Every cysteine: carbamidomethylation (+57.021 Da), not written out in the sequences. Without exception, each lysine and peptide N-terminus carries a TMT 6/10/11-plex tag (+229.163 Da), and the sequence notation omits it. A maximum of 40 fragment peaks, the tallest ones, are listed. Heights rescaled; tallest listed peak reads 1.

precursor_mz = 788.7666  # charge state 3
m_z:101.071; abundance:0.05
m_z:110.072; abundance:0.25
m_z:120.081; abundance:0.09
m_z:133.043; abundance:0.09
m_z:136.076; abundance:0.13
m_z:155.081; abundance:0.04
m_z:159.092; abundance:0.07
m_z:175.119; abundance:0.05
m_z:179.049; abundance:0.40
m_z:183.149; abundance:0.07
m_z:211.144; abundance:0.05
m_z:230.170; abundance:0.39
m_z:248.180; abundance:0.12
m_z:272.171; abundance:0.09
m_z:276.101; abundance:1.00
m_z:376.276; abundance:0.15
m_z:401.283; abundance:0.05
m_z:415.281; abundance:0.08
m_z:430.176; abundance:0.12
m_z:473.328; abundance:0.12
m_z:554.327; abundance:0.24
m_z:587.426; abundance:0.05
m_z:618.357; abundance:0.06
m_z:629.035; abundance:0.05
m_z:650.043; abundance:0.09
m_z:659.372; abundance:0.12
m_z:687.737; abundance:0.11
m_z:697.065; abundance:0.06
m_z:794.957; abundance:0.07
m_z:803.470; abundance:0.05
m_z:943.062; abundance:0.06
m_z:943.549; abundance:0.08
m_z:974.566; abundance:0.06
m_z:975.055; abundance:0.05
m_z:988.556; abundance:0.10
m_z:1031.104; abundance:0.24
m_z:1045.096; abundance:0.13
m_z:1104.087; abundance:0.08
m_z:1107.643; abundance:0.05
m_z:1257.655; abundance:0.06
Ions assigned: {"y2": 276.101, "y1": 179.049, "whole tag": 230.170, "b5^2+": 554.327, "b13^2+": 1045.096, "imm. Y": 136.076, "b12^2+": 988.556, "imm. C(cam)": 133.043, "b3^2+": 415.281, "b9-17^2+": 794.957, "int PI-28": 183.149, "b6^2+": 618.357, "y10": 1257.655, "b1": 587.426, "b5": 1107.643, "imm. Q": 101.071, "int PI": 211.144, "b9^2+": 803.470}
Proposed peptides:
1. KLEYDQTLRPICLPC 99%
Calculated mass: 2363.2747 Da | Error: +1.4 ppm | Intensity explained: 59% | Backbone bonds with an ion: 8 of 14 | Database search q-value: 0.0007 | Species: Canis lupus | Measured neutral mass: 2363.278 Da | Cleavage: one end was not made by the enzyme

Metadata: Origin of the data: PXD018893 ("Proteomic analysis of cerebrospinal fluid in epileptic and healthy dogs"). The sample material stems from Canis lupus familiaris. Experimental condition: material: cerebrospinal fluid. Digestion was done with trypsin. Spectrometer: Q Exactive Plus.